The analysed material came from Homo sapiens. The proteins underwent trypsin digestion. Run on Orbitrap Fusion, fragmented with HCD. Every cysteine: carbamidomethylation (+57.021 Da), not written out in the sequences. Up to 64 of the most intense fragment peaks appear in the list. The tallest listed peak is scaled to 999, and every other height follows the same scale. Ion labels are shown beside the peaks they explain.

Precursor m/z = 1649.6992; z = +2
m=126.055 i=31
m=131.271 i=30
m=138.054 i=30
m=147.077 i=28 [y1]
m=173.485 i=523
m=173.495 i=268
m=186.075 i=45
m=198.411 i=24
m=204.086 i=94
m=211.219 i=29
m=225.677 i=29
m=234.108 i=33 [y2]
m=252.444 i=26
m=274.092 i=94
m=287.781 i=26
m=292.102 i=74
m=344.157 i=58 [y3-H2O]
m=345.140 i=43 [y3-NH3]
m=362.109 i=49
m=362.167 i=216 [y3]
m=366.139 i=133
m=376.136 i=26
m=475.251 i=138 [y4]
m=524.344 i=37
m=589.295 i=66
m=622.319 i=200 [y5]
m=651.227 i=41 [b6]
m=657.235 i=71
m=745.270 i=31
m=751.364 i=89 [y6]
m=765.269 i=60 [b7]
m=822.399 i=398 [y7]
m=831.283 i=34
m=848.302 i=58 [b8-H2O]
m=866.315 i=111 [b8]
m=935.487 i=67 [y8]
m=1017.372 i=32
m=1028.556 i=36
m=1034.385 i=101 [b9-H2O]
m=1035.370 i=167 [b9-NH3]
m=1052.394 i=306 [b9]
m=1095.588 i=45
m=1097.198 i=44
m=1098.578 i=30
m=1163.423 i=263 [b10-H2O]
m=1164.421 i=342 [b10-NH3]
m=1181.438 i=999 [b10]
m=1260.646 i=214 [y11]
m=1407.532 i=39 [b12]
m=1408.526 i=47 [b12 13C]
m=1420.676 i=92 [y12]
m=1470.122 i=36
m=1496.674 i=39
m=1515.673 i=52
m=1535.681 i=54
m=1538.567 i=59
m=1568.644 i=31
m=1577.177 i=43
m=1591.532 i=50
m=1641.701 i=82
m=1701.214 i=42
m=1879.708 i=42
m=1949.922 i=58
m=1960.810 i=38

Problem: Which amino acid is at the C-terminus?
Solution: Q (glutamine).

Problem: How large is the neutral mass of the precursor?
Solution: The expression (m/z − 1.00728) × 2 evaluates to 3297.384 Da.

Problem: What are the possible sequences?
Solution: GFSDEDNTWEPEENLDCPDLIAEFLQSQ
P(correct): 99%

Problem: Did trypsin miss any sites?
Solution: No site was missed.

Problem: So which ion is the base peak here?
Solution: Identity of m/z 1181.438: b10 - the first 10 residues (GFSDEDNTWE), charge 1+.

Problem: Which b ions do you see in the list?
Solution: b6, b7, b8, b9, b10 and b12.

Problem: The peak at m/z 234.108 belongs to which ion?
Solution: The peak at m/z 234.108 is the ion y2, which here means the last 2 residues (SQ), charge 1+.